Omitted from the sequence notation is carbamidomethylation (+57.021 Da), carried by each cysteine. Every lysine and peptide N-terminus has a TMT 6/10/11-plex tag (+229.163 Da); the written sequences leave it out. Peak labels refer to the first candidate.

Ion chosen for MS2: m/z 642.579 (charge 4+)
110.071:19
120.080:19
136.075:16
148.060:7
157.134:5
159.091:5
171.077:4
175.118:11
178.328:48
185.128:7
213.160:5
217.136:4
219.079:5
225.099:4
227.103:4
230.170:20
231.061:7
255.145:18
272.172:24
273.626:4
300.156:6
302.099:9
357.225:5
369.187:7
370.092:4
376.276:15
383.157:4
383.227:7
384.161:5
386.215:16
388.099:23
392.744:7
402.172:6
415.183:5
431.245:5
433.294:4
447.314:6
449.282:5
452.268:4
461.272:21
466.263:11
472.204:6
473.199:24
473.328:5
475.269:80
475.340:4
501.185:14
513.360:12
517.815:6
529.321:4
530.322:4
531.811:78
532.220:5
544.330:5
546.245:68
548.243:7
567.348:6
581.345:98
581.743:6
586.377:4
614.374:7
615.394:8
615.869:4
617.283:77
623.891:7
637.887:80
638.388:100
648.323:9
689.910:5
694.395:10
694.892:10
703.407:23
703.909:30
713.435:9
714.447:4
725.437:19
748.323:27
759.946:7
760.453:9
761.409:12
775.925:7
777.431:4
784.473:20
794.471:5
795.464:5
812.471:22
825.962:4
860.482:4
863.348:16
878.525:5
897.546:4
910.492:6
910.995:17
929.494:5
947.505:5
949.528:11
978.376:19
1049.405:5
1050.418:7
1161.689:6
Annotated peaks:
175.118 → y1
272.172 → y2
386.215 → y3
546.245 → y4
273.626 → y4^2
617.283 → y5
748.323 → y6
863.348 → y7
978.376 → y8
1049.405 → y9
513.360 → b3
725.437 → b5
812.471 → b6
949.528 → b7
475.269 → b7^2
531.811 → b8^2
1161.689 → b9
581.345 → b9^2
637.887 → b10^2
703.407 → b11^2
759.946 → b12^2
795.464 → b13^2
910.492 → b15^2
255.145 → y2-17
369.187 → y3-17
466.263 → b7-18^2
694.395 → b11-18^2
784.473 → a6
157.134 → internal-LA-28
185.128 → internal-LA
213.160 → internal-IV
225.099 → internal-SH
231.061 → internal-DD
300.156 → internal-LAD
302.099 → internal-ADD
415.183 → internal-LADD
110.071 → imm(H)
230.170 → whole tag
638.388 → b10^2 13C
694.892 → b11-18^2 13C
703.909 → b11^2 13C
760.453 → b12^2 13C
Best candidate: LGIPDSHIVLMLADDMACNPR - firm, 99%
Chemical formula: C107[13C]4H184N29[15N]O33S3
Theoretical neutral mass: 2566.2909 Da
Matched intensity: 69%
Cleavages seen: 17 of 20
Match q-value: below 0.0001
From protein: GPI-anchor transamidase (PIGK, Q92643)
Position in protein: 75-95
Species: Homo sapiens

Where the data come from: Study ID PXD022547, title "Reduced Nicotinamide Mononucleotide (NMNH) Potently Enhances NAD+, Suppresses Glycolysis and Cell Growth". Material from Homo sapiens was analysed. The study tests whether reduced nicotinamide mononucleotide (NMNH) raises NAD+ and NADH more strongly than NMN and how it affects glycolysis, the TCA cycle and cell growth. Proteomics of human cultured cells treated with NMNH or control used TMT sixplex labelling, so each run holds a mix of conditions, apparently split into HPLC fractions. Enzymatic digestion was performed using trypsin. Instrument = Orbitrap Fusion Lumos; fragmentation = HCD.